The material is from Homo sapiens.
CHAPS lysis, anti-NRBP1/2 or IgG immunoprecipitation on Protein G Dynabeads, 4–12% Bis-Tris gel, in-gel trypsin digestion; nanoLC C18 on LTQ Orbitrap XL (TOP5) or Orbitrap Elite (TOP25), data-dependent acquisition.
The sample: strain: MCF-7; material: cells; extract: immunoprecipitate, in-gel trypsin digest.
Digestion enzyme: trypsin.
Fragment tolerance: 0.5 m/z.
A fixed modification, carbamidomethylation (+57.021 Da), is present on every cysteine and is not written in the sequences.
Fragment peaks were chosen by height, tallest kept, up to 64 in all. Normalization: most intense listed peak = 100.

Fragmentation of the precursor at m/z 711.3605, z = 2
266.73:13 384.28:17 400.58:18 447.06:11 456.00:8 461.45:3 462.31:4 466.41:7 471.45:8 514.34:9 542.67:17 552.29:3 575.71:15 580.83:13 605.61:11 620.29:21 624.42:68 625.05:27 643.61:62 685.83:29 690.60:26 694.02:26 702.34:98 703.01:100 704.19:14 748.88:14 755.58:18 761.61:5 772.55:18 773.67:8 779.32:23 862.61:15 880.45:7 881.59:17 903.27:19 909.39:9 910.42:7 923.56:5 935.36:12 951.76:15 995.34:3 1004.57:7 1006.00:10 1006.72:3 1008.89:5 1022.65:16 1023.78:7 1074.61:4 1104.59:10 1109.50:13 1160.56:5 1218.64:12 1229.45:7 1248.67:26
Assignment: SSSGPPHETAAPKR
Probability correct: 99%
Modifications: none
Elemental formula: C59H96N20O21
Error: +0.4 ppm
Explained intensity: 44%
Bond coverage: 6 of 13
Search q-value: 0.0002
From protein: Nuclear receptor corepressor 2 (NCOR2, Q9Y618)
Position in protein: 1296-1309
Organism: Homo sapiens
Observed mass: 1420.706 Da
Stretches of unproven order: S1-P5, P6-H7, P12-R14
Marked peaks:
| m/z | ion |
|---|---|
| 400.58 | y3 |
| 471.45 | y4 |
| 542.67 | y5 |
| 624.42 | y12²⁺ or b13²⁺ |
| 643.61 | y6 |
| 702.34 | precursor-H2O²⁺ |
| 755.58 | y7-NH3 |
| 761.61 | b8-H2O |
| 772.55 | y7 |
| 773.67 | y7 13C |
| 779.32 | b8 |
| 862.61 | b9-H2O |
| 880.45 | b9 |
| 923.56 | a10 |
| 951.76 | b10 |
| 1004.57 | b11-H2O |
| 1006.72 | y9 |
| 1022.65 | b11 |
| 1023.78 | b11 13C |